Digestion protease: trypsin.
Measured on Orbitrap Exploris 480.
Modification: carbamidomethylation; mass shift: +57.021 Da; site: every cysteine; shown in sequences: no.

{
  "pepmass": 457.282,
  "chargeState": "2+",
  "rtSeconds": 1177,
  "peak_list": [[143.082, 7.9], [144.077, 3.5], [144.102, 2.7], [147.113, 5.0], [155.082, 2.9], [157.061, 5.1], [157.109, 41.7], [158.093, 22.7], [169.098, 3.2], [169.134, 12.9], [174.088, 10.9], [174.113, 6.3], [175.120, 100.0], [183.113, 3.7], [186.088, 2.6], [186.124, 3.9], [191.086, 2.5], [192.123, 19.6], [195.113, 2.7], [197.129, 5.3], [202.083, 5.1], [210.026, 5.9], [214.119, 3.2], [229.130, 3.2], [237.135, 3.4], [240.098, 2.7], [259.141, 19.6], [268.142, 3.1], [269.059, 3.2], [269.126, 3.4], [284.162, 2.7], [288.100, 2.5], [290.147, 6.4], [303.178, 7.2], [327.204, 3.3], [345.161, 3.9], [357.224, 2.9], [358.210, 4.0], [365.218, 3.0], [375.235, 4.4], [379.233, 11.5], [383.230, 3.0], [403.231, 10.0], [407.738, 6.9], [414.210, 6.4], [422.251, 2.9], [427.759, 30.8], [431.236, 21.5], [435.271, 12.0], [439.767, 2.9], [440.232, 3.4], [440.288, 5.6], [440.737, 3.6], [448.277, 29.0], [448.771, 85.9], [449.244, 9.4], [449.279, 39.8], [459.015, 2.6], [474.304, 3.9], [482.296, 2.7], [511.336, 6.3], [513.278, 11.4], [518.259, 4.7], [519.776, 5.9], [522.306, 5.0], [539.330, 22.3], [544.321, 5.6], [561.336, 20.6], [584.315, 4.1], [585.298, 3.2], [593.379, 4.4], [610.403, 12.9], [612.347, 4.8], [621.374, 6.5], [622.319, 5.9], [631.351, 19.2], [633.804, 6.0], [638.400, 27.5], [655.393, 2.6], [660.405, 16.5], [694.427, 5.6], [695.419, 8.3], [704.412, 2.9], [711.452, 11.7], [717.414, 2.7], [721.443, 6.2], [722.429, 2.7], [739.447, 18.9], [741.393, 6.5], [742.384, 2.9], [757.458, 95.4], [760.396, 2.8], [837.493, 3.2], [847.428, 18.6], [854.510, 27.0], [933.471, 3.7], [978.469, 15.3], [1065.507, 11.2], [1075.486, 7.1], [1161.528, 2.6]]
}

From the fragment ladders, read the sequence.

The neutral mass is 912.549 Da for the 2+ precursor at m/z 457.282.

Starting from water plus a proton (19.018), the y series reads from the C-terminus:
y1 175.120: +156.102 = R
y3 375.235: +200.115 = a mass that would fit L/I + S, or T + V
y4 474.304: +99.069 = V
y5 561.336: +87.032 = S
y6 660.405: +99.069 = V
y7 757.458: +97.053 = P
Delta mass, final y ion to intact peptide (MH+): 156.10 = R

In the b series, reading runs from the N-terminus and begins at a proton (1.007):
b ion 539.330: +538.323 = a gap (residues unknown)
b ion 638.400: +99.070 = V
b ion 739.447: +101.047 = T
Last b ion to whole peptide (MH+, less water): 156.10 = R

The peptide RPVSVVTR is the match, with a theoretical mass of 912.550 Da.

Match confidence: 0.99
Fragment ions: 157.109 -> y1-H2O, 158.093 -> y1-NH3, 169.134 -> internal PV-CO, 175.120 -> y1, 197.129 -> internal PV, 237.135 -> b2-NH3, 259.141 -> y2-NH3, 284.162 -> internal PVS, 357.224 -> y3-H2O, 358.210 -> y3-NH3, 375.235 -> y3, 379.233 -> y7++, 383.230 -> internal PVSV, 422.251 -> b4-H2O, 448.277 -> precursor-H2O++, 448.771 -> precursor-NH3++, 474.304 -> y4, 482.296 -> internal PVSVV, 511.336 -> a5, 522.306 -> b5-NH3, 539.330 -> b5, 561.336 -> y5, 610.403 -> a6, 621.374 -> b6-NH3, 638.400 -> b6, 660.405 -> y6, 711.452 -> a7, 721.443 -> b7-H2O, 739.447 -> b7, 757.458 -> y7